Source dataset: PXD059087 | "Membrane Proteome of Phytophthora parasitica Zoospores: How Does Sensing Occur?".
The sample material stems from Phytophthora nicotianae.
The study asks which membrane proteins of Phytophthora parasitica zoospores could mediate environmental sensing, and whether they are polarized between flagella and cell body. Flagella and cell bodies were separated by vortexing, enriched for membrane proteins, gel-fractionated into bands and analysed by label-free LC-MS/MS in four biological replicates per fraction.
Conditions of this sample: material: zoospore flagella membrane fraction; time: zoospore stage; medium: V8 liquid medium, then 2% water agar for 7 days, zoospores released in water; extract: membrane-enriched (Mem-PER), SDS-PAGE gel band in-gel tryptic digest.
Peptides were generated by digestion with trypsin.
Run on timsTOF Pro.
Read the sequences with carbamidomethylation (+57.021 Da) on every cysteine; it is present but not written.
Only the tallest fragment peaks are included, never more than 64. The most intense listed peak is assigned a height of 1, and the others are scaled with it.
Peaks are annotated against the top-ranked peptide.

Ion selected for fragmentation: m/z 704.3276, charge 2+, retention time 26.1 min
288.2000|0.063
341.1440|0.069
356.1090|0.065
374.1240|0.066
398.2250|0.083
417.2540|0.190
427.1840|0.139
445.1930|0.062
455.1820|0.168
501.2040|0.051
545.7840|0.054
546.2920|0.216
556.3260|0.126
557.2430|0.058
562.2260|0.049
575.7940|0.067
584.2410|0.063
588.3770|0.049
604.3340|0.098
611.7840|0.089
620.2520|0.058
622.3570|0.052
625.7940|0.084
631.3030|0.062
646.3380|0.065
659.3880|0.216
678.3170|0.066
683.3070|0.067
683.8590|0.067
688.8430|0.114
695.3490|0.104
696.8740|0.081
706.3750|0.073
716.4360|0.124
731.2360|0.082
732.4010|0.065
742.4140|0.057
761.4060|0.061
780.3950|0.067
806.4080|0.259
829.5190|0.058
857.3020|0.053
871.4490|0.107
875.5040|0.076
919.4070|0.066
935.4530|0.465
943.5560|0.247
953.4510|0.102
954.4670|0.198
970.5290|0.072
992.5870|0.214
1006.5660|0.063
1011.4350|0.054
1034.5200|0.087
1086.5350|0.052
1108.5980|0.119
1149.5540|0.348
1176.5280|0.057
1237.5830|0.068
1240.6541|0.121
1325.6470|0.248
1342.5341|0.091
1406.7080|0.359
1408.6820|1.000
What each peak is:
  288.2000 y_2
  356.1090 b_3-H2O
  374.1240 b_3
  455.1820 b_4-H2O
  546.2920 y_4
  742.4140 y_6-CH4SO
  806.4080 y_6
  871.4490 y_7-CH4SO
  935.4530 y_7
  970.5290 y_8-CH4SO
  1034.5200 y_8
  1149.5540 y_9
First choice: EEDVEM[+15.9949]LEELR
Estimated confidence: almost certain, 99%
Molecular formula: C57H94N14O25S
Intensity explained: 25%
Cleavages seen: 6 of 10
Measured neutral mass: 1406.641 Da
Residues the ladder does not order: M6-L7, L10-R11